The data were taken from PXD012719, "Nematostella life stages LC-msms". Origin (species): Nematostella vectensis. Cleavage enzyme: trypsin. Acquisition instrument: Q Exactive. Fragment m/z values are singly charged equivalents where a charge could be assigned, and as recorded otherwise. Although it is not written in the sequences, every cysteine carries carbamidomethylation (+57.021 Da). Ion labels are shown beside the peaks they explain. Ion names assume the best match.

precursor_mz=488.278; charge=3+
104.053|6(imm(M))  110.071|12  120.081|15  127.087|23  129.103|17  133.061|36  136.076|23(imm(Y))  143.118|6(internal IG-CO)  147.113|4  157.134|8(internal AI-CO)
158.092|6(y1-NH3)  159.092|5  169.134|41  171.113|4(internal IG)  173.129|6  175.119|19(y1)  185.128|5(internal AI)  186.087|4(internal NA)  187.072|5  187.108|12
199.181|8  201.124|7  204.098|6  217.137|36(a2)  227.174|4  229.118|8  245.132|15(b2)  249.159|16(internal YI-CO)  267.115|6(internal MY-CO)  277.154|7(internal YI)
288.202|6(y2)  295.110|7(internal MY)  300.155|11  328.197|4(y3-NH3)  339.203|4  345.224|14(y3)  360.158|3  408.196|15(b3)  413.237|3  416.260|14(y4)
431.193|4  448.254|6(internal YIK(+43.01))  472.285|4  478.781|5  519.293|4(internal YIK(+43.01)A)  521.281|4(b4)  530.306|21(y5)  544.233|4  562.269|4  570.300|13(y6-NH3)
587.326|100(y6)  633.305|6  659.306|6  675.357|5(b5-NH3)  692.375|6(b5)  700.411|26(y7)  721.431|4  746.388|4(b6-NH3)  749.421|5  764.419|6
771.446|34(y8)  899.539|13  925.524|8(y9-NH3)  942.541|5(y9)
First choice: IMYIK(+43.01)AIGNAGLR
Posterior probability: 90%
Elemental formula: C65H111N19O17S
Intensity explained: 61%
Protein's organism: Nematostella vectensis